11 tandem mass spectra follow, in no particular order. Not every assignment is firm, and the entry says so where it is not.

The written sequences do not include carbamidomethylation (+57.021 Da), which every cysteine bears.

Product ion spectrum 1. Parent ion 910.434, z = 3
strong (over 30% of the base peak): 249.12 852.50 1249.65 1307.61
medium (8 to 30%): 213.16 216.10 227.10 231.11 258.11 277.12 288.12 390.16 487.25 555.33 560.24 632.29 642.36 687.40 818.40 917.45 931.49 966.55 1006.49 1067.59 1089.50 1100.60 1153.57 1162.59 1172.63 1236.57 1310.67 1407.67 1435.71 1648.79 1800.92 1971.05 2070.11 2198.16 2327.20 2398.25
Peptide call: EFFGTSQLSQFM[Oxidation]DQTNPLSGLTHK
Confidence: 90%
Other contenders: none
PTMs: oxidation on M12
Bonds covered: 8 of 23
Peak identities: y5 555.33; y6 +S 642.36; y8 +PL 852.50; y9 +N 966.55; y10 +T 1067.59; y12 +DQ 1310.67; y21++ 1153.57; y22+++ +F 818.40; b2 +EF 277.12; a2 249.12

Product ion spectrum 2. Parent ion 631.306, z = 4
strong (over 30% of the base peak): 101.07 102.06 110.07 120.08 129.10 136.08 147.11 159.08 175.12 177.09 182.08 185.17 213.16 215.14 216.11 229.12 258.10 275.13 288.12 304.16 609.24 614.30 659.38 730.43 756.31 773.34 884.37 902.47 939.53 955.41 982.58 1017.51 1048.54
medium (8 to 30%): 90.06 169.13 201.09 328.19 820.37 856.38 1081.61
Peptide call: NGEGVHHIAFGTADVDGDAGAIRDK
Confidence: 60%
Other contenders: none
Peak identities: y1 +K 147.11; y6 659.38; y7 +A 730.43; y9 +GD 902.47; y10 +D 1017.51; y1-H2O 129.10; TAD internal 288.12; Imm-E 102.06; Imm-H 110.07; Imm-F 120.08

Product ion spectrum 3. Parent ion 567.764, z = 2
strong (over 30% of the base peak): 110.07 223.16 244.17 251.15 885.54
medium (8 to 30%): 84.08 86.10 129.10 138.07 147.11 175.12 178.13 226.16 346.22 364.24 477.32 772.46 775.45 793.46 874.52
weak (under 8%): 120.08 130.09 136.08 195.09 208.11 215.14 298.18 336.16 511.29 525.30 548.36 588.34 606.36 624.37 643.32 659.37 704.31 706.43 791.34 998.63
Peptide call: ELTSGNWGDR
Confidence: 90%
Other contenders: none
PTMs: none
Bonds covered: 3 of 9
Peak identities: y1 +R 175.12; y6 704.31; y7 +S 791.34; a2 215.14; Imm-L/I 86.10

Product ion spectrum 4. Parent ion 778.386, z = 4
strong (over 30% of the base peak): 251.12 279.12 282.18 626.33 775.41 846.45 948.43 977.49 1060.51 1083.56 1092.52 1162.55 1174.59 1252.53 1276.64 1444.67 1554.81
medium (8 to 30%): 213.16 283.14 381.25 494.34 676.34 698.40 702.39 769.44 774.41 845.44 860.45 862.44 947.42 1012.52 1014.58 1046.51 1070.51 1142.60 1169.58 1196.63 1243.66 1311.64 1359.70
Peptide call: EGGTVTHVVCDDPATLVYLADQASVTVHR
Confidence: 60%
Other contenders: none
Peak identities: y6 698.40; y7 +A 769.44; y9 +DQ 1012.52; y10 +A 1083.56; y11 +L 1196.63; y12 +Y 1359.70; y14-NH3 1554.81; b9-H2O 862.44; b12-H2O 1252.53; b22-H2O++ 1162.55

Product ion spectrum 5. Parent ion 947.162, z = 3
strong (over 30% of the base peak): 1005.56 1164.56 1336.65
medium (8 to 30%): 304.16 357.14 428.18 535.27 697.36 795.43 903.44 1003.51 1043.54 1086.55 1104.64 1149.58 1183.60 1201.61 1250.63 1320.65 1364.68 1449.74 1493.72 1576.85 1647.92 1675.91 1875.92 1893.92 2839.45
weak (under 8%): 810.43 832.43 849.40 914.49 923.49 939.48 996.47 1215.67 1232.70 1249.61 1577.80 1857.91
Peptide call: STGGTKPATLETGYEIQVPLFITTGEK isolated at M+1
Confidence: 90%
Other contenders: none
PTMs: none
Bonds covered: 10 of 26
Peak identities: y5 535.27; y7 +FI 795.43; y9 +PL 1005.56; y10 +V 1104.64; y11 +Q 1232.70; b10 914.49; b11 +E 1043.54; b13 +TG 1201.61; b14 +Y 1364.68; b15 +E 1493.72; y11-NH3 1215.67; y14-H2O++ 810.43; b13-H2O 1183.60

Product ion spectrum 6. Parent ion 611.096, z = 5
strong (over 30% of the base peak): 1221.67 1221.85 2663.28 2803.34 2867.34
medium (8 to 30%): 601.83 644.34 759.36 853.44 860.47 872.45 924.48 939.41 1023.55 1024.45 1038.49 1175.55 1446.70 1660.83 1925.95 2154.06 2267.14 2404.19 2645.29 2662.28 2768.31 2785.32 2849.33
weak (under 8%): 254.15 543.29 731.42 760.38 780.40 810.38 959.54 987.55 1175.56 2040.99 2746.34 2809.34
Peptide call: AIGM[Oxidation]GSDHLLDHLLSGDRDRDQDETIR
Confidence: 90%
Other contenders: none
PTMs: oxidation on M4
Bonds covered: 7 of 26
Peak identities: y16 1925.95; y17 +D 2040.99; y18 +L 2154.06; y19 +L 2267.14; y20 +H 2404.19; y23 +GSD 2663.28; y25 +GM[Oxidation] 2867.34; y23-H2O 2645.29; y25-CH4SO 2803.34; y25-H2O 2849.33

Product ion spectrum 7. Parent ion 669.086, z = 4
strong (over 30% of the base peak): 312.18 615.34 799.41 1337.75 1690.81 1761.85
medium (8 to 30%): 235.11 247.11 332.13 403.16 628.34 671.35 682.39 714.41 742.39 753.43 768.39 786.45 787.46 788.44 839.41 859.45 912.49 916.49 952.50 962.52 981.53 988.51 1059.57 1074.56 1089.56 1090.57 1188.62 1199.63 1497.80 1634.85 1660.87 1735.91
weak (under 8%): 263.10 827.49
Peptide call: RQTVDAAGLAGCDAVVHLAGAGVGDHR
Confidence: 90%
Other contenders: none
PTMs: only the fixed ones
Bonds covered: 10 of 26
Peak identities: y2 +HR 312.18; y9 839.41; y10 +L 952.50; y11 +H 1089.56; y12 +V 1188.62; y17 1690.81; y18 +A 1761.85; b6 671.35; b7 +A 742.39; b8 +G 799.41; b9 +L 912.49

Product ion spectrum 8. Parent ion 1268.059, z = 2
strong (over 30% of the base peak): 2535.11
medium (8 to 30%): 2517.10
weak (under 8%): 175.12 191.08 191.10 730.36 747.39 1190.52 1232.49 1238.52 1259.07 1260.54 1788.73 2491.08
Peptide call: AYCSGAHSCTHGLVTADTEEGRR
Confidence: 60%
Other contenders: none
Peak identities: y1 +R 175.12; y6 747.39; b17 1788.73; y6-NH3 730.36; precursor-H2O++ 1259.07; precursor 2535.11

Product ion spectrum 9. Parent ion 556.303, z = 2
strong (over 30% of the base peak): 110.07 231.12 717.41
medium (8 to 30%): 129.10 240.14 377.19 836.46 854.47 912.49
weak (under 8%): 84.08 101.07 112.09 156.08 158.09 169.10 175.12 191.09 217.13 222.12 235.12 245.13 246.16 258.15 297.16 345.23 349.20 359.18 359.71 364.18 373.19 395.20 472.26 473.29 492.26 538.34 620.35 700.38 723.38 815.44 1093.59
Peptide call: EKHPFQVAR
Confidence: 99%
Other contenders: none
PTMs: none
Bonds covered: 7 of 8
Peak identities: y1 +R 175.12; y2 +A 246.16; y3 +V 345.23; y4 +Q 473.29; y5 +F 620.35; y6 +P 717.41; y7 +H 854.47; b2 +EK 258.15; b3 +H 395.20; b4 +P 492.26; y1-NH3 158.09; y6-NH3 700.38; b2-H2O 240.14; b3-H2O 377.19; PF-CO internal 217.13; HP internal 235.12; PF internal 245.13; PFQ internal 373.19; PFQV internal 472.26; Imm-K-NH3 84.08; Imm-Q 101.07; Imm-H 110.07; Imm-R-NH3 112.09

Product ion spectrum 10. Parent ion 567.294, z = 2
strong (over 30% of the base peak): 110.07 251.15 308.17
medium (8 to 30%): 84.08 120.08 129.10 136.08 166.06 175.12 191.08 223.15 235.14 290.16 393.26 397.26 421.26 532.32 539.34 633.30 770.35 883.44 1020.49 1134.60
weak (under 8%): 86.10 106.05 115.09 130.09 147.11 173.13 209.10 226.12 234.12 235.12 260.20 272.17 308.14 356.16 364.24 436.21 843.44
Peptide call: LHLNSAGHER
Confidence: 90%
Other contenders: none
PTMs: none
Bonds covered: 4 of 9
Peak identities: y1 +R 175.12; y7 770.35; y8 +L 883.44; y9 +H 1020.49; b2 +LH 251.15; b3 +L 364.24; a2 223.15; Imm-L/I 86.10; Imm-H 110.07

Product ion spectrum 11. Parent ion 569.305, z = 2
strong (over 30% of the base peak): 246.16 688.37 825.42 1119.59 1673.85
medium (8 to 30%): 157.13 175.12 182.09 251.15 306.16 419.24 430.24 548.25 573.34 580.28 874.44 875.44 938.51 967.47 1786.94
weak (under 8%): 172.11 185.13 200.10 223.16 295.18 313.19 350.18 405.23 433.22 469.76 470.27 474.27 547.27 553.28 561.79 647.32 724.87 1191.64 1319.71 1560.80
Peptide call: QALHDVLDAR
Confidence: 99%
Other contenders: none
PTMs: none
Bonds covered: 7 of 9
Peak identities: y1 +R 175.12; y2 +A 246.16; y4 +LD 474.27; y5 +V 573.34; y6 +D 688.37; y7 +H 825.42; y8 +L 938.51; y8++ 469.76; b2 +QA 200.10; b3 +L 313.19; b2-H2O 182.09; b3-H2O 295.18; b4-NH3 433.22; b5-H2O 547.27; b5-NH3 548.25; b6-NH3 647.32; b8-H2O 874.44; b8-NH3 875.44; a2 172.11; AL-CO internal 157.13; AL internal 185.13; LH-CO internal 223.16; LH internal 251.15

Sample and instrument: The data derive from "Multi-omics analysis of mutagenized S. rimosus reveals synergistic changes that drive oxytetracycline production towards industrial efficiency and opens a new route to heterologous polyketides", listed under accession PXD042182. Organism(s): Streptomyces rimosus subsp. rimosus. Cleaved with trypsin. Spectra were acquired on Q Exactive HF. Charge deconvolution was applied to those fragments whose charge was readable.